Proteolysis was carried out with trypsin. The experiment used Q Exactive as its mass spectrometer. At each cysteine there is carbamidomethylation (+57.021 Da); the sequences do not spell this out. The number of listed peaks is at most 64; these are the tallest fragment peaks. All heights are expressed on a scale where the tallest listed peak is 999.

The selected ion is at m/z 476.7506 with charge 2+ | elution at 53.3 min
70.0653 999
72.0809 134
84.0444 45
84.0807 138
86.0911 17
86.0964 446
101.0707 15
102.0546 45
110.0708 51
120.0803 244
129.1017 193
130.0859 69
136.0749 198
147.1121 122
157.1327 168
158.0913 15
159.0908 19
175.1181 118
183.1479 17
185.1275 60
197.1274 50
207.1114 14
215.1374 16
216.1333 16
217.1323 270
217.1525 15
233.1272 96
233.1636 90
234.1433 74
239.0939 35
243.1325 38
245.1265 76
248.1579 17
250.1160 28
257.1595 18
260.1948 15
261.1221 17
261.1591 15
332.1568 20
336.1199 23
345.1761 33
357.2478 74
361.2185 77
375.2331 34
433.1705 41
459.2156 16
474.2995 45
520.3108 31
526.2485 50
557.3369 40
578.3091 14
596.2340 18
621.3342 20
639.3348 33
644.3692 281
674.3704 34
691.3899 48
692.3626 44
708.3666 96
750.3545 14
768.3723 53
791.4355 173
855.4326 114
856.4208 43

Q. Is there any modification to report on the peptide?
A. No.

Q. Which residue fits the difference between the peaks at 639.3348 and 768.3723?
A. Observed 129.0375, residue mass 129.0426, matched to glutamate (E).

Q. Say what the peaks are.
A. 84.0444 is Imm-E-18; 84.0807 is Imm-K-17; 86.0964 is Imm-L/I; 102.0546 is Imm-E; 129.1017 is y1-18; 130.0859 is y1-17; 136.0749 is Imm-Y; 147.1121 is y1; 157.1327 is a2; 185.1275 is b2; 216.1333 is y2-18; 234.1433 is y2; 345.1761 is y3-18; 526.2485 is y4; 639.3348 is y5; 768.3723 is y6

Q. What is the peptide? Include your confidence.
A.
1. ALEIYESK	very strong, 99%

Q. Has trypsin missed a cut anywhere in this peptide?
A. No missed sites.

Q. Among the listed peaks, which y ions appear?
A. y1, y2, y4, y5 and y6.

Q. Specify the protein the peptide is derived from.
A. Kinesin light chain (MEDL_11661, A0A8S3QPN7), residues 414 to 421.

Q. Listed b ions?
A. b2.